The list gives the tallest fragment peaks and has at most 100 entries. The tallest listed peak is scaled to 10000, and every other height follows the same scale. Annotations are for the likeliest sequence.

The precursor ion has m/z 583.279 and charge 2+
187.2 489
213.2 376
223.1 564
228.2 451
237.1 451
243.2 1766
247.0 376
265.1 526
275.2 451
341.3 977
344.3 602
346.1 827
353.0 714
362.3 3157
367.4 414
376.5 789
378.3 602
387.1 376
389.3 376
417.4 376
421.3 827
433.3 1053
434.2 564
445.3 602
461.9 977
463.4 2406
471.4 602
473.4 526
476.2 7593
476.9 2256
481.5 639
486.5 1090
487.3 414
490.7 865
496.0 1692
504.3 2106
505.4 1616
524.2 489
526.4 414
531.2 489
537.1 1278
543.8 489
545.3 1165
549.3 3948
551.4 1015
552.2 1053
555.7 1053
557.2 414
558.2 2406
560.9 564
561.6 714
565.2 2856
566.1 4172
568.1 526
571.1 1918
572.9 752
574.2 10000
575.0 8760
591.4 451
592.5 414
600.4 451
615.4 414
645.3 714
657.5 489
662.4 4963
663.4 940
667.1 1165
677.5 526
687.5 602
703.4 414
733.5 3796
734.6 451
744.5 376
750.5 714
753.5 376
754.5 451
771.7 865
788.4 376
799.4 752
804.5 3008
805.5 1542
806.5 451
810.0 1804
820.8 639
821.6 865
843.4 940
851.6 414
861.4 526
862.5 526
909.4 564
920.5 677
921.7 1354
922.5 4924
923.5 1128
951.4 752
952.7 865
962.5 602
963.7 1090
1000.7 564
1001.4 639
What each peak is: 362.3 is y4, 463.4 is y5 +T, 591.4 is y6 +Q, 662.4 is y7 +A, 733.5 is y8 +A, 804.5 is y9 +A, 433.3 is b4, 504.3 is b5 +A, 703.4 is b7 +AQ, 861.4 is b9 +TG, 962.5 is b10 +T, 445.3 is y5-18, 843.4 is b9-18, 476.2 is y10^2 or a5, 574.2 is precursor-18^2, 663.4 is y7 13C, 734.6 is y8 13C, 805.5 is y9 13C
Hits:
1. DVM[Oxidation]AAAQTGTGK (99%)
Elemental formula: C46H80N14O19S | Explained intensity: 35% | Cleavages seen: 8 of 11 | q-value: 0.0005 | Order not shown by the fragments: D1-M3, G11-K12

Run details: Species in the dataset: Bathymodiolus thermophilus and Bathymodiolus azoricus. Experimental condition: material: gill tissue. Protease for the digest: trypsin. Fragment tolerance: 0.5 m/z.